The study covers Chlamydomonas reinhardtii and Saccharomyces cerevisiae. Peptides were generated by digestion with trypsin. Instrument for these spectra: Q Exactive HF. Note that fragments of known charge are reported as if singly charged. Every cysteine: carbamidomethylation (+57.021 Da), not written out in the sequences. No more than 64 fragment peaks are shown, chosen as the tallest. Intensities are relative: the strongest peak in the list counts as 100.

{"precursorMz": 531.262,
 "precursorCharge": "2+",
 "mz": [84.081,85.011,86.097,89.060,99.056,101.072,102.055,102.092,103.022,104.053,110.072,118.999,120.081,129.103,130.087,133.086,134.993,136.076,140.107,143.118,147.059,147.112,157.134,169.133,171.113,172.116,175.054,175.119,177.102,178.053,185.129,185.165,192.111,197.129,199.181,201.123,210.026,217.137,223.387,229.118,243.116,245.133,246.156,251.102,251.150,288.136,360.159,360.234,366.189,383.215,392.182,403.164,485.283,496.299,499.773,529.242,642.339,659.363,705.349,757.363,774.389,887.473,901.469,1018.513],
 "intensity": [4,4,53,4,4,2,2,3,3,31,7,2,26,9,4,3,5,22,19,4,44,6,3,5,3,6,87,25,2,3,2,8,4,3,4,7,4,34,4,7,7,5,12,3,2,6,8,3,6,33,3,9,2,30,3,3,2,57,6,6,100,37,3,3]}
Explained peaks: y1 +R 175.119; y2 +A 246.156; y3 +H 383.215; y4 +L 496.299; y5 +Y 659.363; y6 +D 774.389; y7 +I 887.473; b1 +[+43.0058]-M 175.054; b2 +I 288.136; b3 +D 403.164; y3-NH3 366.189; y5-NH3 642.339; y6-NH3 757.363; a1 147.059; int(ID-CO) 201.123; int(ID) 229.118; int(LH) 251.150; int(IDY) 392.182; int(DYLH) 529.242; L/I immonium 86.097; M immonium 104.053; H immonium 110.072; Y immonium 136.076
Match: [+43.0058]-MIDYLHAR
Posterior probability: 90%
Modifications: carbamylation on the N-terminus; Molecular formula: C46H72N14O13S; Intensity explained: 72%; Backbone bonds with an ion: 7 of 7; Stretches of unproven order: none